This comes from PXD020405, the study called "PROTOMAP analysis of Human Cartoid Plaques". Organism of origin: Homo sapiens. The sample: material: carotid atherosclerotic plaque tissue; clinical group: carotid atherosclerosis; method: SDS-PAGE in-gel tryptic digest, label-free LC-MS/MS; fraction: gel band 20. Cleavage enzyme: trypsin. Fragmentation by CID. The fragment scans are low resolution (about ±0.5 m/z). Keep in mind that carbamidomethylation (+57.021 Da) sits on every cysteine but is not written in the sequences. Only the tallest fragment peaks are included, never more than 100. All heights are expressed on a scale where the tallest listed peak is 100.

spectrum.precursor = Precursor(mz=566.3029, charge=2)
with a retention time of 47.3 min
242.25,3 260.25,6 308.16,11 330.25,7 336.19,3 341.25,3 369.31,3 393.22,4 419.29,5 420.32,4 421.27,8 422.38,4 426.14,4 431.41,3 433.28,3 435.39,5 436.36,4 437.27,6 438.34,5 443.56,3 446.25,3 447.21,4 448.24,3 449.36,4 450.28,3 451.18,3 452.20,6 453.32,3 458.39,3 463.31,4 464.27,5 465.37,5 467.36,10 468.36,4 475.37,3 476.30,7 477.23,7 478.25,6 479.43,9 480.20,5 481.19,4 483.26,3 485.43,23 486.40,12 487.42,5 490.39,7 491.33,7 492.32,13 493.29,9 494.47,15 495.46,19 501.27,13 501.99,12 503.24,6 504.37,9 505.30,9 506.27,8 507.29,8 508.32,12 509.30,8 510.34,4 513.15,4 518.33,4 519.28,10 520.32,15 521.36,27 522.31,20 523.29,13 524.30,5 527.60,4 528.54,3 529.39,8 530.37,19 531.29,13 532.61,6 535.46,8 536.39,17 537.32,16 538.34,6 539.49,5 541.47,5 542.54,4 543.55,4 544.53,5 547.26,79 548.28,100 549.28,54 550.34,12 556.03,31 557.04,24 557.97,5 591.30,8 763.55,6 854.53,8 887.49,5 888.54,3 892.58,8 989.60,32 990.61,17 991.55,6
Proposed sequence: ELDGLLTNTR (prob. 50%); TWRGGSPEIK as its M+1 isotope (prob. 10%)
Another sequence also explains some of the peaks.
Precursor neutral mass: 1130.591 Da
What each peak is, assuming the first: 491.33 = y4; 501.99 = y9 2+; 330.25 = a3